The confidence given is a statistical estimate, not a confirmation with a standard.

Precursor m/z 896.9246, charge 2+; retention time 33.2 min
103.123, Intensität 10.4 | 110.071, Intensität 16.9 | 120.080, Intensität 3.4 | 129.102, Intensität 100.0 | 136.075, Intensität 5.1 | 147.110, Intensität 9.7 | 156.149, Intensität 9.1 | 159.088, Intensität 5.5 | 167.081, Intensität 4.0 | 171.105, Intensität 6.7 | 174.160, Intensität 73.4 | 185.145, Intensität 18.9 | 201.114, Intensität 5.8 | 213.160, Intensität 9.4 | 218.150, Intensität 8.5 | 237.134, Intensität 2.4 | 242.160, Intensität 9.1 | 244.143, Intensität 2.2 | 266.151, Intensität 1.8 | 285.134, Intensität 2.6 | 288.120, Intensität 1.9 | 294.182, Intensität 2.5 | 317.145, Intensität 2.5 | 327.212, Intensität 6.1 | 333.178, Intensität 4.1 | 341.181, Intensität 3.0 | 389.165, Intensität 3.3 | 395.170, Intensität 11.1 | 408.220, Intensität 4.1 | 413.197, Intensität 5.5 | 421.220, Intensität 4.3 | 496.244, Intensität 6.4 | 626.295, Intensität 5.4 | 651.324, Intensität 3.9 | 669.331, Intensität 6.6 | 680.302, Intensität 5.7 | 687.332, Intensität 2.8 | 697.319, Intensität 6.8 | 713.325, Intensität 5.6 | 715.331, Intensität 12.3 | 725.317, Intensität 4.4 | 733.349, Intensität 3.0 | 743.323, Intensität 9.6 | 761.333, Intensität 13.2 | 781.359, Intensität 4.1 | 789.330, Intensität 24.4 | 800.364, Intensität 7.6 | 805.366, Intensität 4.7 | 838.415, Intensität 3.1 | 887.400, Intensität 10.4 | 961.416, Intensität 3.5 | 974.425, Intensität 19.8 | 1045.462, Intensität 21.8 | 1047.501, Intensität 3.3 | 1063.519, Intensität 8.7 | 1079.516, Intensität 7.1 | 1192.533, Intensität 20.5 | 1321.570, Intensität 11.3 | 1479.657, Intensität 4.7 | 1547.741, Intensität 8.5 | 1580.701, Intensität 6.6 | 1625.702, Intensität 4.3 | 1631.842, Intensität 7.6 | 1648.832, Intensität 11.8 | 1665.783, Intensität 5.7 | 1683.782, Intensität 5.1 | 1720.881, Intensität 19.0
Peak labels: 120.080: immonium F | 129.102: y1-H2O | 213.160: b2 | 288.120: internal SAE | 294.182: y2 | 389.165: internal TSAE | 408.220: y3 | 626.295: y5 | 713.325: y6 | 800.364: y7 | 887.400: y8 | 974.425: y9 | 1045.462: y10 | 1192.533: y11 | 1321.570: y12 | 1479.657: y14 | 1580.701: y15
Top candidate: IVTSAEFASSSSSMNFK (99%)
Theoretical neutral mass: 1791.8349 Da
Mass error: -0.1 ppm
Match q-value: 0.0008
Specificity: one end was not made by the enzyme

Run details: Protease used: trypsin.